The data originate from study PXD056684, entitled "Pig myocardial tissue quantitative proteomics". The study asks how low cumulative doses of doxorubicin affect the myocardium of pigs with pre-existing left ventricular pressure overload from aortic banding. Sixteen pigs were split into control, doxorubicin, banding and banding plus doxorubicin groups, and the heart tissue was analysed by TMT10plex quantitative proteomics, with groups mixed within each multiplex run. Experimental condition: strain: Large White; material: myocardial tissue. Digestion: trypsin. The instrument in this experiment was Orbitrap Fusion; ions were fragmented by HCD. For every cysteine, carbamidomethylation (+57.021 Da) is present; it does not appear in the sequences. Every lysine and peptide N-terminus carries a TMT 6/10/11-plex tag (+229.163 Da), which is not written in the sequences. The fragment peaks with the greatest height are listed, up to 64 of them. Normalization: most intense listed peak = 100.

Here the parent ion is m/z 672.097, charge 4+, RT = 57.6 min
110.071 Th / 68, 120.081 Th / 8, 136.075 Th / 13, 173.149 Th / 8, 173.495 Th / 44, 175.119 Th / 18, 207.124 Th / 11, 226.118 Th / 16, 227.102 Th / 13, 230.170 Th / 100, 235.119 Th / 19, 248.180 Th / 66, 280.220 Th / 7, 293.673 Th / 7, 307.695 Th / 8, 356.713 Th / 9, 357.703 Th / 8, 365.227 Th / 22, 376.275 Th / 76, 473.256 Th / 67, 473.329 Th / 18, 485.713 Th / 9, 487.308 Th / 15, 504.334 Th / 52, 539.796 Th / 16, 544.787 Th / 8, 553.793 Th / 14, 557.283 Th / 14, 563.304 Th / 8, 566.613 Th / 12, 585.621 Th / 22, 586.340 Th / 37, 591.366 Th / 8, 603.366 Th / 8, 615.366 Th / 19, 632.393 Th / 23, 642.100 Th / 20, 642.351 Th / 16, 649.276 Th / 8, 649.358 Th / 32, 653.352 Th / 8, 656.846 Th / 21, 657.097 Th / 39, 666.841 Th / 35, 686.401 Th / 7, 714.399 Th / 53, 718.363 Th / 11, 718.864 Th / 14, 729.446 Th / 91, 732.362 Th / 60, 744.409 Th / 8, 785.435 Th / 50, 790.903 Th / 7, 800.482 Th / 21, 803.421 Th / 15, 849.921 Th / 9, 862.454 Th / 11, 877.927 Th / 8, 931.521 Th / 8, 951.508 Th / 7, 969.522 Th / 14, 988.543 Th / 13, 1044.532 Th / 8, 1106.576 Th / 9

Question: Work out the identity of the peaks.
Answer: 376.275 y1; 504.334 y2; 632.393 y3; 729.446 y4; 365.227 y4(2+); 800.482 y5; 931.521 y6; 988.543 y7; 563.304 y8(2+); 473.256 b3; 586.340 b4; 714.399 b5; 785.435 b6; 969.522 b8; 1106.576 b9; 553.793 b9(2+); 666.841 b11(2+); 732.362 b12(2+); 566.613 b14(3+); 877.927 b15(2+); 585.621 b15(3+); 487.308 y2-17; 615.366 y3-17; 356.713 y4-17(2+); 849.921 y13-18(2+); 951.508 b8-18; 544.787 b9-18(2+); 686.401 a5; 207.124 internal HP-28; 226.118 internal PQ; 227.102 internal PE; 235.119 internal HP; 649.276 internal PEMPHG; 110.071 immonium H; 230.170 tag ion

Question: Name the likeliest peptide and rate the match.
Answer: GADLQAPSHPEMPHGMAPQQK
Confidence: 99%
Could also be: none found

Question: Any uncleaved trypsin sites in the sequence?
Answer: None.

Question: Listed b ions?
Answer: b3, b4, b5, b6, b8, b9, b11, b12, b14 and b15.

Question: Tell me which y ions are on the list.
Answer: y1, y2, y3, y4, y5, y6, y7 and y8.

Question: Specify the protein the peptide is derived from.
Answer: Muscular LMNA interacting protein (MLIP, I3LDI0), residues 195 to 215; it is shared, with other genes numbering 7.